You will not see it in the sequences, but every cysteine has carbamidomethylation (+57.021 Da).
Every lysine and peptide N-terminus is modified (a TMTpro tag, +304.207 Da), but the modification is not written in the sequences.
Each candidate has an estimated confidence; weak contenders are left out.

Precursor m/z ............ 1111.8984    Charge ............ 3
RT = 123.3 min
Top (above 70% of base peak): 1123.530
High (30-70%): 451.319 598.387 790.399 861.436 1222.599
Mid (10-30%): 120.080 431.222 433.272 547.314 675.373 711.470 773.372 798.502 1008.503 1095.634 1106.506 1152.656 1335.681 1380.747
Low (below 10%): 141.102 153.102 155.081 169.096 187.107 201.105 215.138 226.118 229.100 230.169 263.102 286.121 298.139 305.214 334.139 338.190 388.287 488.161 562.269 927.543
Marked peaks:
m/z 451.319: y1+ +K
m/z 598.387: y2+ +F
m/z 711.470: y3+ +L
m/z 798.502: y4+ +S
m/z 927.543: y5+ +E
m/z 1095.634: y7+ +PA
m/z 1152.656: y8+ +G
m/z 1380.747: y10+ +PM
m/z 433.272: b1+ +Q
m/z 547.314: b2+ +N
m/z 675.373: b3+ +Q
m/z 790.399: b4+ +D
m/z 861.436: b5+ +A
m/z 1008.503: b6+ +F
m/z 1123.530: b7+ +D
m/z 1222.599: b8+ +V
m/z 1335.681: b9+ +I
m/z 773.372: b4-NH3+
m/z 1106.506: b7-NH3+
m/z 141.102: internal PA-CO
m/z 155.081: internal GP
m/z 169.096: internal PA
m/z 201.105: internal PM-CO
m/z 215.138: internal IT
m/z 226.118: internal GPA
m/z 229.100: internal PM
m/z 263.102: internal FD
m/z 286.121: internal PMG
m/z 298.139: internal PAE
m/z 334.139: internal DAF
m/z 120.080: imm. F
m/z 305.214: intact tag
Putative IDs:
1. QNQDAFDVIITDSSDPMGPAESLFK, high, 99%
Cleavages seen: 17 of 24
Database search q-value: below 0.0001
Organism: Mus musculus

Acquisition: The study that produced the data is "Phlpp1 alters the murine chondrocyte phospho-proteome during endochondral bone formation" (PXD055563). The sample was sourced from Mus musculus. Conditions of this sample: material: chondrocytes; extract: total protein (unenriched); fraction: 09. Peptides were produced with trypsin as the protease. Instrument: Orbitrap Fusion Lumos.